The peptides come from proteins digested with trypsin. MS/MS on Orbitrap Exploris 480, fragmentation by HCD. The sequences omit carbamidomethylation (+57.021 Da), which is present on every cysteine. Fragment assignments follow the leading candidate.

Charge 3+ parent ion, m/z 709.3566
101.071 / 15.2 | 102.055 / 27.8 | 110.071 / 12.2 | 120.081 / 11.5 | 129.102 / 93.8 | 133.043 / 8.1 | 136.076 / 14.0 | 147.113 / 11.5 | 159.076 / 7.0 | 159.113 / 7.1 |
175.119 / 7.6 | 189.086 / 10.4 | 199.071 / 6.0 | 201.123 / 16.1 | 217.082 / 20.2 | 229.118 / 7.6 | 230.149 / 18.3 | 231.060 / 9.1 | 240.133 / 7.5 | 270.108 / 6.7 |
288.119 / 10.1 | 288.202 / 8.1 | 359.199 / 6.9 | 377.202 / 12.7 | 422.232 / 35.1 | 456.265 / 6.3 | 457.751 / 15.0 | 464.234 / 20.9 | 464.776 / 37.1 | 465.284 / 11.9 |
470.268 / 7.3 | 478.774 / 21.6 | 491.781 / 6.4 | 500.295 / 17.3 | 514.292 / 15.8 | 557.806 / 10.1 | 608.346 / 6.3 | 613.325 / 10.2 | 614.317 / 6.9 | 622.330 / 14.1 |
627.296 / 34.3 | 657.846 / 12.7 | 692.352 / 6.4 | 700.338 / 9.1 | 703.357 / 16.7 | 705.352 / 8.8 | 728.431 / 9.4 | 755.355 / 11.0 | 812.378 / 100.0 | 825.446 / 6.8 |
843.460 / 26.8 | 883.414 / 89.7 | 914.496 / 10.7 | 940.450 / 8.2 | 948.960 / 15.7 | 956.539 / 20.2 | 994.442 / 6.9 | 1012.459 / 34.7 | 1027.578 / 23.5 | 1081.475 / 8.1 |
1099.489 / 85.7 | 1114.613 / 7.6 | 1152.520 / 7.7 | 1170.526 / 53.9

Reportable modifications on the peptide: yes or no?
No.

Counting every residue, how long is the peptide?
19 residues long.

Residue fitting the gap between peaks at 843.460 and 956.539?
Observed 113.079, residue mass 113.084, matched to leucine or isoleucine (L/I).

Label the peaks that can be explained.
y1 at 147.113, y3 at 377.202, y4 at 464.234, y5 at 627.296, y6 at 755.355, y7 at 812.378, y8 at 883.414, y9 at 1012.459, y10 at 1099.489, y11 at 1170.526, y17++ at 948.960, b2 at 230.149, b6 at 728.431, b7 at 843.460, b7++ at 422.232, b8 at 956.539, b8++ at 478.774, b9 at 1027.578, b9++ at 514.292, b10 at 1114.613, b10++ at 557.806, b11++ at 622.330, b12++ at 657.846, y1-H2O at 129.102, y9-H2O at 994.442, y10-H2O at 1081.475, y11-H2O at 1152.520, y17-NH3++ at 940.450, b7-H2O at 825.446, b11-H2O++ at 613.325, p-H2O+++ at 703.357, int AS at 159.076, int ST at 189.086, int SE-H2O at 199.071, int DI-CO at 201.123, int SE at 217.082, int DI at 229.118, int ASE-H2O at 270.108, int ASE at 288.119, imm Q at 101.071, imm E at 102.055, imm Y at 136.076

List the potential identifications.
* TKEKLQDIASEAGQYSTEK | 99%